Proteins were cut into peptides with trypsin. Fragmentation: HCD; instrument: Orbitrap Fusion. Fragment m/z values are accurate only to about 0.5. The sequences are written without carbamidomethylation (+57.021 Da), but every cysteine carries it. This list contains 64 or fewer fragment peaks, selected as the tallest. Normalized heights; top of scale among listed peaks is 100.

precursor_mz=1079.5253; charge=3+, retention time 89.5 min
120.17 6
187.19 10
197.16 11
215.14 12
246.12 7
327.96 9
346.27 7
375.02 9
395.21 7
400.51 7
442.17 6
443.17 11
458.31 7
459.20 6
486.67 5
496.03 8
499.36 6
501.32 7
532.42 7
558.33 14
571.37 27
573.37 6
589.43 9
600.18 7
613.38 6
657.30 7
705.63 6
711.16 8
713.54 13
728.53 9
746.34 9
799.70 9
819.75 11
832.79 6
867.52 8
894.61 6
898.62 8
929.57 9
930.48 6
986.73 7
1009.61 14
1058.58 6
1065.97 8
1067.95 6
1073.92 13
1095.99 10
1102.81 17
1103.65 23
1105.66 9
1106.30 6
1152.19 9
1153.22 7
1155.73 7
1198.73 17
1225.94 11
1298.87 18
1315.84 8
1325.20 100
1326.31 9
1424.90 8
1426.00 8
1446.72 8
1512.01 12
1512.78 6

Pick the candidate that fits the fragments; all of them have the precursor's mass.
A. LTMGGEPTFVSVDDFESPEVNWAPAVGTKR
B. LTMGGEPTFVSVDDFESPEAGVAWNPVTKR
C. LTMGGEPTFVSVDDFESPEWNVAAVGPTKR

Selected: C, LTMGGEPTFVSVDDFESPEWNVAAVGPTKR. Totals of matched b and y ions: 16 for A, 14 for B and 20 for C.

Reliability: 0.99
Peaks accounted for:
  501.32 y4
  558.33 y5
  657.30 y6
  728.53 y7
  799.70 y8
  400.51 y8(2+)
  898.62 y9
  1198.73 y11
  600.18 y11(2+)
  1424.90 y13
  894.61 y16(2+)
  1009.61 y18(2+)
  1102.81 y20(2+)
  1152.19 y21(2+)
  1225.94 y22(2+)
  215.14 b2
  346.27 b3
  589.43 b6
  1315.84 y24-H2O(2+)
  197.16 b2-H2O
  442.17 b5-H2O
  571.37 b6-H2O
  187.19 a2
  1512.01 y28(2+) or y14
  1073.92 precursor-H2O(3+)
  120.17 imm(F)
  1426.00 y13 iso1